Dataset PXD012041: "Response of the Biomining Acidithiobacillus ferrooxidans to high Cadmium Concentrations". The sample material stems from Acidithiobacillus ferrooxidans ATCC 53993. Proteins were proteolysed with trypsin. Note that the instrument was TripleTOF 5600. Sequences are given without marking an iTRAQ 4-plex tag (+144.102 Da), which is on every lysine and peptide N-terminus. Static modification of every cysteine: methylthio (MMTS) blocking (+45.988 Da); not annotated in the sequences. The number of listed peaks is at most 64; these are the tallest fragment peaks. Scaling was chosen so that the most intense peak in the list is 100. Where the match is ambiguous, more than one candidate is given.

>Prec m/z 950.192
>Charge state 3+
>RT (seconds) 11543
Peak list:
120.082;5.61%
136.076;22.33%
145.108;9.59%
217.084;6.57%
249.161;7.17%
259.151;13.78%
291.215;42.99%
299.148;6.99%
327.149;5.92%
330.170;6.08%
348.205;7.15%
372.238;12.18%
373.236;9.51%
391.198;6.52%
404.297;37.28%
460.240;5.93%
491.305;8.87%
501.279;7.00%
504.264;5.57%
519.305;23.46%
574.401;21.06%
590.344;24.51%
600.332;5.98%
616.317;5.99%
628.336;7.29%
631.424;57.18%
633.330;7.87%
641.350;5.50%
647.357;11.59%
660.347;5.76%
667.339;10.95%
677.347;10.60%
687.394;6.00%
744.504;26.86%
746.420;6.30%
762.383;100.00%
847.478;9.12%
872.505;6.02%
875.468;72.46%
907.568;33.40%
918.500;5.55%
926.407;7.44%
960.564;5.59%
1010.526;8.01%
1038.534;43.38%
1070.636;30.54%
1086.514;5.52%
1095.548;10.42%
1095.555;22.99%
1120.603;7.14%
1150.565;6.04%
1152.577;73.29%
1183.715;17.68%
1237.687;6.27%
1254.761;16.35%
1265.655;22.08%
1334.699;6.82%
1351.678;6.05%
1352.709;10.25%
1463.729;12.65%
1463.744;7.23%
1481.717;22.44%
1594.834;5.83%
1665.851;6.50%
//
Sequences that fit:
* NIFAGDLYGGLSEIALYYIGGIIK (99%)
Mods: only the fixed ones
Matched intensity: 79%
Residues whose order the peaks leave open: G21-I22
Matched peaks: 762.383 is b6 | 1152.577 is b10 | 875.468 is b7 | 631.424 is y5 | 1038.534 is b8 | 291.215 is y1 | 404.297 is y2 | 907.568 is y7 | 1070.636 is y8 | 744.504 is y6 | 590.344 is b4 | 519.305 is b3 | 1095.555 is b9 | 1481.717 is b13 | 136.076 is imm. Y | 1265.655 is b11 | 574.401 is y4 | 1183.715 is y9 | 1254.761 is y10 | 259.151 is b1 | 1463.729 is b13-H2O | 372.238 is b2 | 647.357 is b5 | 1352.709 is b12 | 145.108 is cleaved tag | 847.478 is a7 | 491.305 is a3 | 1334.699 is b12-H2O | 391.198 is LYGG internal | 1665.851 is b15 | 1594.834 is b14 | 120.082 is imm. F